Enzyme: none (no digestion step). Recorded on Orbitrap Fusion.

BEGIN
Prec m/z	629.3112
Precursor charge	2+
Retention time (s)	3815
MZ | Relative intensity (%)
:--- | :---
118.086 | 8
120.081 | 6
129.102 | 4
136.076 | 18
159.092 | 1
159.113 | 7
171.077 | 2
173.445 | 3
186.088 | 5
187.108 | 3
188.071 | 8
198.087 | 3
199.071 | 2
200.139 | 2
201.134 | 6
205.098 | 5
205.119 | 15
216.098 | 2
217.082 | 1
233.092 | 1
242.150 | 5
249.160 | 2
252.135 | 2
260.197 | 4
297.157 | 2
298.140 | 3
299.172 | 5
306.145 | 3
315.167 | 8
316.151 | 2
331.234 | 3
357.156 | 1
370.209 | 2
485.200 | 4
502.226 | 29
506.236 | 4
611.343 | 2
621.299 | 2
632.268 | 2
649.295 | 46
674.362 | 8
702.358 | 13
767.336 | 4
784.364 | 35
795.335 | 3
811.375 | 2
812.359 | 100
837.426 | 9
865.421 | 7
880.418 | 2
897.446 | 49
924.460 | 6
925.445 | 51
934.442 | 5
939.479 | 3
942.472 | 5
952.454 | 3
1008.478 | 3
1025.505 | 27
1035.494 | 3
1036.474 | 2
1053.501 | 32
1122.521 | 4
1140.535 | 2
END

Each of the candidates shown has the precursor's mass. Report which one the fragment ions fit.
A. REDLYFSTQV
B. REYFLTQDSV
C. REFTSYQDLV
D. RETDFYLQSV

Candidate D. A count of matched b and y ions gives 2 for A, 4 for B, 4 for C and 8 for D.

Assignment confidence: 99%
Labelled peaks: 118.086 = y1 +V, 205.119 = y2 +S, 502.226 = b4, 649.295 = b5 +F, 812.359 = b6 +Y, 925.445 = b7 +L, 1053.501 = b8 +Q, 1140.535 = b9 +S, 187.108 = y2-H2O, 315.167 = y3-H2O, 316.151 = y3-NH3, 485.200 = b4-NH3, 632.268 = b5-NH3, 795.335 = b6-NH3, 1035.494 = b8-H2O, 1036.474 = b8-NH3, 1122.521 = b9-H2O, 621.299 = a5, 784.364 = a6, 897.446 = a7, 1025.505 = a8, 198.087 = int. QS-H2O, 199.071 = int. TD-H2O, 216.098 = int. QS, 217.082 = int. TD, 242.150 = int. LQ, 120.081 = immonium F, 136.076 = immonium Y